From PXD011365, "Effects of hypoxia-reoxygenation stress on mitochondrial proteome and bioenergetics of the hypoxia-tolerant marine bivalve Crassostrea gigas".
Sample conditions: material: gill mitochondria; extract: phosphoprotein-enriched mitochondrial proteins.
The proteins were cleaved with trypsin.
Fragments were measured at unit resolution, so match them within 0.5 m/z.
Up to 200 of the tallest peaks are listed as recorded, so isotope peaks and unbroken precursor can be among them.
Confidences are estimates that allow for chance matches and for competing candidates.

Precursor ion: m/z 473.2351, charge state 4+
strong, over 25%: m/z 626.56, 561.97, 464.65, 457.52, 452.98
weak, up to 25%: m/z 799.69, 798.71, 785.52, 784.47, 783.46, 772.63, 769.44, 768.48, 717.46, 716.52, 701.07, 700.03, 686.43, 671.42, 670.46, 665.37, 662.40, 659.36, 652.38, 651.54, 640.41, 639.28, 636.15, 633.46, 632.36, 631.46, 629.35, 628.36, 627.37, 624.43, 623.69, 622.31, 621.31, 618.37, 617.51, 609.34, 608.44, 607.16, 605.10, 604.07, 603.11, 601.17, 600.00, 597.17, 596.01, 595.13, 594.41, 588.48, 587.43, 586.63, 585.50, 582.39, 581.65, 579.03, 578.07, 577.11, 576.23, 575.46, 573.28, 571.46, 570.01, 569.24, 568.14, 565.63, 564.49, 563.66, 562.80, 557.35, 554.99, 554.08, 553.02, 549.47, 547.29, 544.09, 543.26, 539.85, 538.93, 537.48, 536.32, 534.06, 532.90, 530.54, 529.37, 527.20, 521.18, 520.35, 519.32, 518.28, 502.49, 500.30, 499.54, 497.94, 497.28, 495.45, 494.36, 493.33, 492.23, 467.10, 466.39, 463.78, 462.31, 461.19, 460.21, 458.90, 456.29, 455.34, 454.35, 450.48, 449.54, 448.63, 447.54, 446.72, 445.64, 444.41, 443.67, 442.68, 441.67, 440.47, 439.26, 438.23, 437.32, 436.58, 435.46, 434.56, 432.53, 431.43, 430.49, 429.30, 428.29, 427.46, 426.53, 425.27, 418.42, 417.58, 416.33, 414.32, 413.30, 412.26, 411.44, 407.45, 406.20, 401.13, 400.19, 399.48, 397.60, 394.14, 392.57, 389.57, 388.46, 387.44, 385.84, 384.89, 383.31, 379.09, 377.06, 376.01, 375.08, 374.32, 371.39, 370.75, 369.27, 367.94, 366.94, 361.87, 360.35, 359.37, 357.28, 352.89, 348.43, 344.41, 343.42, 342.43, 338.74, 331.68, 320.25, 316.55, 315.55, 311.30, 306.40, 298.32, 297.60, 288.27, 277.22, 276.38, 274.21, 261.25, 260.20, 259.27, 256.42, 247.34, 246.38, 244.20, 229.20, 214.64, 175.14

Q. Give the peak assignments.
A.
y7++: 446.72
y8++ +T: 497.28
y9++ +E: 561.97
y10++ +E: 626.56
b4: 492.23
b5 +F: 639.28
b5++: 320.25
b6++ +E: 384.89
b7++ +E: 449.54
y9-H2O++: 553.02
y10-H2O++: 617.51
b4 13C: 493.33
b5 13C: 640.41

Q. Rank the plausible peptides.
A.
1. M[+15.9949]KTDFEETVKEELFK 99%

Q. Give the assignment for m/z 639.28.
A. The ion b5 gives the peak at m/z 639.28; it corresponds to the first 5 residues (MKTDF), charge 1+.

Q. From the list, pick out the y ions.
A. y7, y8, y9 and y10.